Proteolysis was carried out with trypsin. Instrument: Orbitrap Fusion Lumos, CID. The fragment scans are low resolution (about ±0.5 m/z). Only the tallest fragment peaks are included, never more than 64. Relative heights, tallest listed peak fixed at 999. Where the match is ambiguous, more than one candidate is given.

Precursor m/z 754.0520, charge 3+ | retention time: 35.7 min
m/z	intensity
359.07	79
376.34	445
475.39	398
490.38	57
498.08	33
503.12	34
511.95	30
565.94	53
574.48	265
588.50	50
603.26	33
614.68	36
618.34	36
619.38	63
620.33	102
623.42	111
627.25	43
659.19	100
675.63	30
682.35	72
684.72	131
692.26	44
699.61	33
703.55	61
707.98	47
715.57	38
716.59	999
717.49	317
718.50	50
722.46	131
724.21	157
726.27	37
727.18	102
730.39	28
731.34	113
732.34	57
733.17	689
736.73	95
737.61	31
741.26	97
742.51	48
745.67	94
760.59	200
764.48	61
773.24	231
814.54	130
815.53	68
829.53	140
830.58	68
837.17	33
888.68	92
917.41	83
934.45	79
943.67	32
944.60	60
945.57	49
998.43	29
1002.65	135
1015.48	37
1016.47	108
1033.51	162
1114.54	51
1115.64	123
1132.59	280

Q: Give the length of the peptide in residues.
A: Residue count: 15.

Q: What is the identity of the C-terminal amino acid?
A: Lysine (K).

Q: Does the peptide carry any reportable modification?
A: Yes. To report: a TMT 6/10/11-plex tag on K3, oxidation on M7 and a TMT 6/10/11-plex tag on K15.

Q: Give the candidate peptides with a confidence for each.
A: ETK[TMT6plex]PEPM[Oxidation]EEDLPENK[TMT6plex]
Match probability: 99%

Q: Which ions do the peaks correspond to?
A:
| m/z | ion |
|---|---|
| 716.59 | y4 or b10++ |
| 376.34 | y1 |
| 773.24 | b11++ |
| 724.21 | y10++ |
| 829.53 | y5 |
| 814.54 | b5 |
| 659.19 | b9++ |
| 815.53 | b5 isotope |
| 830.58 | y5 isotope |
| 619.38 | y3 |
| 944.60 | y6 |
| 490.38 | y2 |
| 588.50 | b3 |
| 837.17 | y12++ |
| 675.63 | y9++ |

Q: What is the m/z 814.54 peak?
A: The ion observed at m/z 814.54 is b5. It represents the first 5 residues (ETKPE), charge 1+.

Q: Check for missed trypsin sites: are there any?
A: Missed cleavages: none.